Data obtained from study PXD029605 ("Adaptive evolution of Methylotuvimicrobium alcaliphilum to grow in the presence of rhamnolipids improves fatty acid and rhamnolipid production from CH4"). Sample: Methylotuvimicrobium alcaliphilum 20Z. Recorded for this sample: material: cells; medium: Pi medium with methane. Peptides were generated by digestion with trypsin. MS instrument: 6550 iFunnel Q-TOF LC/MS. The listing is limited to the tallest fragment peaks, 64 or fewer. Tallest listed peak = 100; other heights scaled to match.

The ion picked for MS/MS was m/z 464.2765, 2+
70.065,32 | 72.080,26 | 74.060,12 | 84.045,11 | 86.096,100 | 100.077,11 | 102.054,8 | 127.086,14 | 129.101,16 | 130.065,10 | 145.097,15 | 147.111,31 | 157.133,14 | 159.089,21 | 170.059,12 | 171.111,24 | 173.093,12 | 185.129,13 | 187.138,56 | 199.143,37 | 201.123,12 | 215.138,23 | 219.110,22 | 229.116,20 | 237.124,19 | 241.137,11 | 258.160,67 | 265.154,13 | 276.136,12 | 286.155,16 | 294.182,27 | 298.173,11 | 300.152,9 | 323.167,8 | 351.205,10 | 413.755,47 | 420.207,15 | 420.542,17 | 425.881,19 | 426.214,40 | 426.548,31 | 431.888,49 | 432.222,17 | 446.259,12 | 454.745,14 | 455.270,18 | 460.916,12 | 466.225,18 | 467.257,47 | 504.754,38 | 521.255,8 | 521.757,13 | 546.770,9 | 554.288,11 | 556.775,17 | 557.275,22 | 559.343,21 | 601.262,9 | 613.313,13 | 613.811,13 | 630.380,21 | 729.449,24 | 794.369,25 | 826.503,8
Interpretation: TPVALDAIK, probability 0.99
Mods: none
Chemical formula: C42H74N10O13
Calculated monoisotopic mass: 926.5437 Da
Precursor error: -5.6 ppm
Explained intensity: 31%
Protein: 2-dehydro-3-deoxy-phosphogluconate aldolase (eda, G4SWZ6)
Neutral mass: 926.538 Da
Residues the ladder does not order: D6-I8
Fragment assignments:
- 70.065: P immonium
- 72.080: V immonium
- 74.060: a1
- 86.096: L/I immonium
- 129.101: y1-H2O
- 147.111: y1
- 171.111: a2
- 298.173: b3
- 300.152: internal ALD
- 351.205: b4-H2O
- 413.755: y8++
- 446.259: y4
- 455.270: precursor-H2O++
- 559.343: y5
- 630.380: y6
- 729.449: y7
- 826.503: y8